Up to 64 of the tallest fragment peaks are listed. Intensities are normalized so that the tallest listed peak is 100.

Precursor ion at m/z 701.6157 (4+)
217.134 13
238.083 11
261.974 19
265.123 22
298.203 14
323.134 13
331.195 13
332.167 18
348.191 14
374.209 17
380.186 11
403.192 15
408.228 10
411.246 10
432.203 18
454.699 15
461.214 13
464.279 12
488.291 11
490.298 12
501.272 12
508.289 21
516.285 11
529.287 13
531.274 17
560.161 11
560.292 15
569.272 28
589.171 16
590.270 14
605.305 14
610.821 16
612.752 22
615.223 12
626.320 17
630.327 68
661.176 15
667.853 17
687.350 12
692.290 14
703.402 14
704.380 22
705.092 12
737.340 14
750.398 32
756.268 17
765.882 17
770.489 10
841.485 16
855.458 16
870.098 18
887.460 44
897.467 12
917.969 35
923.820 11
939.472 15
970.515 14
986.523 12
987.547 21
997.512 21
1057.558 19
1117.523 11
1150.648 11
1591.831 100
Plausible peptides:
  LM[Oxidation]LAAGGPLEPFWALYAVHNQPHVR: 90%
Modifications: oxidation on M2 | Elemental formula: C131H195N35O32S | Monoisotopic mass: 2802.4428 Da | Matched intensity: 27% | Cleavages seen: 11 of 24 | Species: Mus musculus | Precursor neutral mass: 2802.434 Da | Residues whose order the peaks leave open: M2-L3, P8-E10, P11-L15, N20-P22, H23-R25
Interpreted peaks: 630.33 = b7 | 887.46 = y7 | 917.97 = y15²⁺ | 750.40 = y6 | 1057.56 = y9 | 374.21 = b3 | 610.82 = y10²⁺ | 348.19 = int. ALY | 529.29 = y9²⁺ | 897.47 = y24³⁺ | 986.52 = y8 | 516.29 = b5 | 488.29 = a5 | 411.25 = y3

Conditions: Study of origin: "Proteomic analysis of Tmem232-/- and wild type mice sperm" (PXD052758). The sample was sourced from Mus musculus. Conditions of this sample: material: sperm from caudal epididymis; time: 8 weeks old; multiplexed genotypes: Tmem232 knockout and wild type. The digest was prepared with trypsin. Tandem mass spectra were obtained on timsTOF Pro. These are deconvoluted peaks, so an ion of higher charge, the precursor included, can appear at its 1+ m/z.